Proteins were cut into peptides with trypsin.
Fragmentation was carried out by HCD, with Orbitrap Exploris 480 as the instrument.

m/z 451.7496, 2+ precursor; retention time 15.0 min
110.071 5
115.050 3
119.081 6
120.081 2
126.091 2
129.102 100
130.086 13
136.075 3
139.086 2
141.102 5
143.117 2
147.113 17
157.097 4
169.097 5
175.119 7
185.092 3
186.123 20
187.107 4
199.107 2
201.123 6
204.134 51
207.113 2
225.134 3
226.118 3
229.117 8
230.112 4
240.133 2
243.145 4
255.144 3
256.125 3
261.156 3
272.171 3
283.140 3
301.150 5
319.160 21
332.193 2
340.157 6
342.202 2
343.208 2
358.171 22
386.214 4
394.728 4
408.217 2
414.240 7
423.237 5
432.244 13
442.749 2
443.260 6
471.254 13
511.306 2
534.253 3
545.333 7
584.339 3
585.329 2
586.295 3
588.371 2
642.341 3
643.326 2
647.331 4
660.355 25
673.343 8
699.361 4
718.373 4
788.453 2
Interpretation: GGKDIIDGK, 0.99
Modified residues: none; Molecular formula: C38H67N11O14; Theoretical neutral mass: 901.4869 Da; Cleavages seen: 8 of 8; Observed mass: 901.485 Da
Explained peaks: 115.05: b2; 129.10: y1-H2O; 130.09: y1-NH3; 147.11: y1; 186.12: y2-H2O; 187.11: y2-NH3; 201.12: int DI-CO; 204.13: y2; 225.13: b3-H2O; 226.12: b3-NH3; 229.12: int DI; 243.15: b3; 301.15: y3-H2O; 319.16: y3; 340.16: b4-H2O; 342.20: int DII; 358.17: b4; 386.21: y7-NH3++; 394.73: y7++; 423.24: y8++; 432.24: y4; 442.75: parent-H2O++; 443.26: a5; 471.25: b5; 545.33: y5; 584.34: b6; 642.34: y6-H2O; 643.33: y6-NH3; 660.36: y6; 699.36: b7; 788.45: y7